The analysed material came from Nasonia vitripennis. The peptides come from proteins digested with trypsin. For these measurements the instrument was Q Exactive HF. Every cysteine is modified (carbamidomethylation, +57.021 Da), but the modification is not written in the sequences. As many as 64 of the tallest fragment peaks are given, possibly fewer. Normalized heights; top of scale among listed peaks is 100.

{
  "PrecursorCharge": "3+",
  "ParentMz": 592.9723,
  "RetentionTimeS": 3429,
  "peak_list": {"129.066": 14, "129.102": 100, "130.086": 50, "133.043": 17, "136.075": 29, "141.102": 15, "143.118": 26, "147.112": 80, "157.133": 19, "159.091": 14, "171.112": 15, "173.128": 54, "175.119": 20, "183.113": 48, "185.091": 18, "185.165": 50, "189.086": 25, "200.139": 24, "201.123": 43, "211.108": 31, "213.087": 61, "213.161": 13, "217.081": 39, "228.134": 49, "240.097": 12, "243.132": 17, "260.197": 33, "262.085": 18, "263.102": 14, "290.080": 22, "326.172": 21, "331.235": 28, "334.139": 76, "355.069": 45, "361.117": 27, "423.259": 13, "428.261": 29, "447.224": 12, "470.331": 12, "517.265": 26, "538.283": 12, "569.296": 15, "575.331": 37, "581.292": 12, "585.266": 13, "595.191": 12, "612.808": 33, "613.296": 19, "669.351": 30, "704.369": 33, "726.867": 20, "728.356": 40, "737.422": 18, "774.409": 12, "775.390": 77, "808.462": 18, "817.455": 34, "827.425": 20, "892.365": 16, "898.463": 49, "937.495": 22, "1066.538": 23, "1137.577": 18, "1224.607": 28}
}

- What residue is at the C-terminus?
  The residue is lysine (K).

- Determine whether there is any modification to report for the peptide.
  Modifications to report: none.

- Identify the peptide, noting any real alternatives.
  INPDLSAEEAAKDYIK, probability 0.99

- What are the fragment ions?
  147.11 y1
260.20 y2
423.26 y3
538.28 y4
737.42 y6
808.46 y7
937.50 y8
1066.54 y9
1137.58 y10
569.30 y10²⁺
1224.61 y11
612.81 y11²⁺
669.35 y12²⁺
726.87 y13²⁺
775.39 y14²⁺
517.27 y14³⁺
228.13 b2
129.10 y1-H2O
130.09 y1-NH3
211.11 b2-NH3
200.14 a2
326.17 internal-PDL
136.08 imm(Y)